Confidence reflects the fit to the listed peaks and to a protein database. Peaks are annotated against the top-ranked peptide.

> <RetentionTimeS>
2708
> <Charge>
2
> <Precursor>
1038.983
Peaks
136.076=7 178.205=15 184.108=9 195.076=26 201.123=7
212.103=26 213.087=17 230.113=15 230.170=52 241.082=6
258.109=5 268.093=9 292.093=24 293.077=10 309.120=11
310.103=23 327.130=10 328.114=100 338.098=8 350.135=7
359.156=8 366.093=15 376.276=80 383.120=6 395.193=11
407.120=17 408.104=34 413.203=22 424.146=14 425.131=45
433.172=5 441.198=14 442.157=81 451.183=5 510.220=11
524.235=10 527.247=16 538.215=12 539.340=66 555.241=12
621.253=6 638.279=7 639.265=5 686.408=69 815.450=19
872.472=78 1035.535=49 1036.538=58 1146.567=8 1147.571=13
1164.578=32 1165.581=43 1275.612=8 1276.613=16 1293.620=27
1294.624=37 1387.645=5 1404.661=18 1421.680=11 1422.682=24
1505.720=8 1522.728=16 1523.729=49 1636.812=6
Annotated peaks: Y immonium 136.08 | a2 184.11 | b2-17 195.08 | b2 212.10 | internal PD 213.09 | internal TQ 230.11 | cleaved tag 230.17 | internal QE 258.11 | b3-18 309.12 | b3-17 310.10 | b3 327.13 | internal PDD 328.11 | internal EYG 350.14 | internal TQE 359.16 | y1 376.28 | b4-18 424.15 | b4-17 425.13 | internal PDDI 441.20 | b4 442.16 | a5 527.25 | b5-17 538.22 | y2 539.34 | b5 555.24 | b6-18 638.28 | b6-17 639.27 | y3 686.41 | y4 815.45 | y5 872.47 | y6 1035.54 | y6 isotope 1036.54 | y7-18 1146.57 | y7 1164.58 | y7 isotope 1165.58 | y8-18 1275.61 | y8 1293.62 | y8 isotope 1294.62 | y9-17 1404.66 | y9 1421.68 | y10 1522.73
Assignment: NPDDITQEEYGEFYK(tmt) [very high, 99%]
Formula: C90[13C]4H134N19[15N]O33
Share of listed intensity explained: 77%
Backbone bonds with an ion: 13 of 14
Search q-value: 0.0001
Source protein: Heat shock protein HSP 90-beta (Hsp90ab1, P11499)
Residues: 292-306
Order taken from the database: N1-P2

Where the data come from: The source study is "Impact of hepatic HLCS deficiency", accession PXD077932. The specimen is from Mus musculus. The sample: run type: fraction series; material: liver; genotype: Hlcs floxed; time: 24 h fasted; tmt mix: eGFP-injected control and iCre-injected Hlcs liver knockout; fraction: 2. Protein digestion was performed with trypsin. Spectra from Orbitrap Fusion Lumos, fragmentation method HCD.